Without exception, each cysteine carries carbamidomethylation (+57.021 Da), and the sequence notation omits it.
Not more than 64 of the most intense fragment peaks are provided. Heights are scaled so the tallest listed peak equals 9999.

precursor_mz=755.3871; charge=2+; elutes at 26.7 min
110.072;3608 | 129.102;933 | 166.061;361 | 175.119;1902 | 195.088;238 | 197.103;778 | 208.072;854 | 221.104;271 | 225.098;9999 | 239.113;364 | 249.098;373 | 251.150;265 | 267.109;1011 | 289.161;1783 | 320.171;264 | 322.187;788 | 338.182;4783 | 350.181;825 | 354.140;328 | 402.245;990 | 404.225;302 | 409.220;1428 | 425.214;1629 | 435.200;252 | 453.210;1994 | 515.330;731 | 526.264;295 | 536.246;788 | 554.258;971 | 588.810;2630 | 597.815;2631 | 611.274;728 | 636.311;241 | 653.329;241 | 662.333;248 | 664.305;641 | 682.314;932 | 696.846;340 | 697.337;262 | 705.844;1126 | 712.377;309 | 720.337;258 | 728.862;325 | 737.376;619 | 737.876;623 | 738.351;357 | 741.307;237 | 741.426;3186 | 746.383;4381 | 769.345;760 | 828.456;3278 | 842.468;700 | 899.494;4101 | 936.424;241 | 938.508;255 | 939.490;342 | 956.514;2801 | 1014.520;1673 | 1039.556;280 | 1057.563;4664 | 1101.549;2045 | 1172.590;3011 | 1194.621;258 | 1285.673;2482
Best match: VSEHTQSPEILGGR
Match confidence: confident
PTMs: none | Molecular formula: C63H104N20O23 | Calculated mass: 1508.7583 Da | Matched intensity: 54%
What each peak is:
110.072;3608 immonium H | 129.102;933 ? | 166.061;361 ? | 175.119;1902 y1 | 195.088;238 ? | 197.103;778 ? | 208.072;854 ? | 221.104;271 int. HT-H2O | 225.098;9999 ? | 239.113;364 int. HT | 249.098;373 int. EH-H2O | 251.150;265 ? | 267.109;1011 int. EH | 289.161;1783 y3 | 320.171;264 ? | 322.187;788 ? | 338.182;4783 ? | 350.181;825 ? | 354.140;328 int. SEH | 402.245;990 y4 | 404.225;302 ? | 409.220;1428 ? | 425.214;1629 a4 | 435.200;252 b4-H2O | 453.210;1994 b4 | 515.330;731 y5 | 526.264;295 a5 | 536.246;788 b5-H2O | 554.258;971 b5 | 588.810;2630 y11-H2O++ | 597.815;2631 y11++ | 611.274;728 ? | 636.311;241 ? | 653.329;241 y12-H2O++ | 662.333;248 y12++ | 664.305;641 b6-H2O | 682.314;932 b6 | 696.846;340 y13-H2O++ | 697.337;262 y13-NH3++ | 705.844;1126 y13++ | 712.377;309 ? | 720.337;258 ? | 728.862;325 ? | 737.376;619 ? | 737.876;623 ? | 738.351;357 ? | 741.307;237 ? | 741.426;3186 y7 | 746.383;4381 precursor-H2O++ | 769.345;760 b7 | 828.456;3278 y8 | 842.468;700 ? | 899.494;4101 ? | 936.424;241 ? | 938.508;255 y9-H2O | 939.490;342 y9-NH3 | 956.514;2801 y9 | 1014.520;1673 ? | 1039.556;280 y10-H2O | 1057.563;4664 y10 | 1101.549;2045 ? | 1172.590;3011 ? | 1194.621;258 y11 | 1285.673;2482 ?

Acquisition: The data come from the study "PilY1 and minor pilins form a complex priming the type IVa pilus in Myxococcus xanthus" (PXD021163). Species of origin: Myxococcus xanthus DK 1622. The study asks how PilY1 and four minor pilins contribute to type IVa pilus extension in Myxococcus xanthus. Label-free proteomics was used on whole-cell extracts of cells grown on CTT agar and on pull-downs of tagged PilY1.3 or PilW3 against tagged GFP controls, to find interaction partners within the pilus machine. Recorded for this sample: strain: DK1622 derivative. Peptides were generated by digestion with trypsin. What were the spectra measured on? Q Exactive.